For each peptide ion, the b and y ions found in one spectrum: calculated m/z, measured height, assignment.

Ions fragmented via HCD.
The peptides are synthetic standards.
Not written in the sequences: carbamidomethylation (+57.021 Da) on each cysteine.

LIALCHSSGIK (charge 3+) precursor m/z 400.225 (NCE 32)
147.11	59	y1
227.18	26	b2
260.20	8	y2
298.21	6	b3
314.67	19	y6^2
317.22	9	y3
394.69	68	y7^2
404.25	27	y4
451.23	35	y8^2
486.75	60	y9^2
491.28	69	y5
543.29	14	y10^2
628.34	76	y6
788.37	100	y7
901.46	19	y8
972.49	12	y9

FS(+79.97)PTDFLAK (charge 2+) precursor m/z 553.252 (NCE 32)
147.11	69	y1
218.15	34	y2
315.07	29	b2
331.23	18	y3
396.22	46	y7^2
478.30	25	y4
593.33	11	y5
694.38	70	y6
791.43	100	y7

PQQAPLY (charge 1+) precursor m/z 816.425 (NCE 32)
226.12	74	b2
295.17	6	y2
354.18	100	b3
392.22	38	y3
425.21	68	b4
463.26	10	y4
522.27	6	b5
635.35	6	b6

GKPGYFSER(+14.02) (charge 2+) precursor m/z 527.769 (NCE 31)
186.12	20	b2
189.13	5	y1
405.21	6	y3
435.21	100	y7^2
499.26	2	y8^2
552.28	14	y4
715.34	14	y5
772.36	32	y6
869.42	84	y7

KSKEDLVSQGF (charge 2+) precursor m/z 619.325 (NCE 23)
166.09	12	y1
216.13	2	b2
223.11	24	y2
344.23	4	b3
351.17	19	y3
400.73	2	b7^2
438.20	49	y4
444.25	3	b8^2
473.27	6	b4
508.27	59	b9^2
536.79	53	b10^2
537.27	26	y5
588.30	19	b5
650.35	10	y6
701.38	19	b6
765.38	3	y7
800.45	100	b7
887.48	28	b8
1015.54	25	b9
1022.52	3	y9
1072.56	9	b10
1109.55	19	y10